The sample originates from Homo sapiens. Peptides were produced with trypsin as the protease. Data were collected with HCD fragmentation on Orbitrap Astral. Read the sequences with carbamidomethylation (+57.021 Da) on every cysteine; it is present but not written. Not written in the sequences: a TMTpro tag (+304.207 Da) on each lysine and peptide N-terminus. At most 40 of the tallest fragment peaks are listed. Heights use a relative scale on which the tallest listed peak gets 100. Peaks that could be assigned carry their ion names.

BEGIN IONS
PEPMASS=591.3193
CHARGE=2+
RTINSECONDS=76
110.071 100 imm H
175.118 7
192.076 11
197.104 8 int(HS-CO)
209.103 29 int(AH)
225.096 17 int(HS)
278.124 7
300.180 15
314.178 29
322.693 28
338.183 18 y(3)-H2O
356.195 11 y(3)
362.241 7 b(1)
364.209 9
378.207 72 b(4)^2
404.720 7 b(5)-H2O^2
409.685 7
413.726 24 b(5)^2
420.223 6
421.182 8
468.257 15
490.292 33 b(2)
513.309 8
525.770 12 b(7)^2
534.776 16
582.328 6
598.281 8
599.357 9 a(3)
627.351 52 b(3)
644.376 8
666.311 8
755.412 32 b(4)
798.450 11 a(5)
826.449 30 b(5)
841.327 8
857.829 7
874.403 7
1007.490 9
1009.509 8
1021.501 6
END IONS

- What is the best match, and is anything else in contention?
  GQHQAHSL
Posterior probability: 95%

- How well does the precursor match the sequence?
  The m/z should be 591.3210 in theory, so the error is -2.8 ppm.

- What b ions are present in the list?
  b1, b2, b3, b4, b5 and b7.

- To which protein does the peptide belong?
  Myelin proteolipid protein (PLP1, P60201), residues 128 to 135.